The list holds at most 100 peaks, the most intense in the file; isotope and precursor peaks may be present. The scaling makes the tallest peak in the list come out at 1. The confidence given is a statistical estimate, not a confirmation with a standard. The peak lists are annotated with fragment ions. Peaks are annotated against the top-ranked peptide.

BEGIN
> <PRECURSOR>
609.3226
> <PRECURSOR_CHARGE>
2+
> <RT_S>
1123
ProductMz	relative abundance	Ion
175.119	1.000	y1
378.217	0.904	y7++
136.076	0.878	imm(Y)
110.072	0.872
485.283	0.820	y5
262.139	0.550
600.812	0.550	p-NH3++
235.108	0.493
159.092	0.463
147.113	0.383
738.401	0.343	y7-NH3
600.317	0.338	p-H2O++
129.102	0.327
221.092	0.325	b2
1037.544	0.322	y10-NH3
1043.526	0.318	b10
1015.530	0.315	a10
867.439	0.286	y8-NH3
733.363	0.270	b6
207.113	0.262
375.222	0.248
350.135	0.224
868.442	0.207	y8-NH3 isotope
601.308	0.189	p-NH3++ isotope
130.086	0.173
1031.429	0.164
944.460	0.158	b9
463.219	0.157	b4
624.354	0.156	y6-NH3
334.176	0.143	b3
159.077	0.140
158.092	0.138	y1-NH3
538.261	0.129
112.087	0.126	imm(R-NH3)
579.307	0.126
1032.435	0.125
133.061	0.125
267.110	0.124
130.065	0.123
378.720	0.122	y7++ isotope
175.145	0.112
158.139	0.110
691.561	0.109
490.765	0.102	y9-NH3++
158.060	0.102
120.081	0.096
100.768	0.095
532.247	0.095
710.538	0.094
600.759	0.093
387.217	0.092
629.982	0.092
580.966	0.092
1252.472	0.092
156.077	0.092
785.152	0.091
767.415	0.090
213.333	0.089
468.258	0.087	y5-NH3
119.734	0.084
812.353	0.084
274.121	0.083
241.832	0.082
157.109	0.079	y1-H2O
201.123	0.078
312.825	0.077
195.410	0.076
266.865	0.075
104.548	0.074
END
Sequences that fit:
* YGLENRPGGVR - 0.99
PTMs: none; Formula: C52H84N18O16; Explained intensity: 53%; Cleavages seen: 6 of 10; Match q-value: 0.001; Source protein: Uncharacterized oxidoreductase Rv2298 (Rv2298, P9WQA7); Taxon: Mycobacterium tuberculosis; Order taken from the database: Y1-G2, N5-R6, P7-G9

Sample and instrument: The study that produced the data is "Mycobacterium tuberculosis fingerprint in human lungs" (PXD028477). The study covers Homo sapiens and Mycobacterium tuberculosis H37Rv. Sample conditions: material: exhaled breath condensate; extract: total protein, trypsin digest. The digesting enzyme was trypsin. Tandem mass spectra were obtained on Q Exactive HF-X.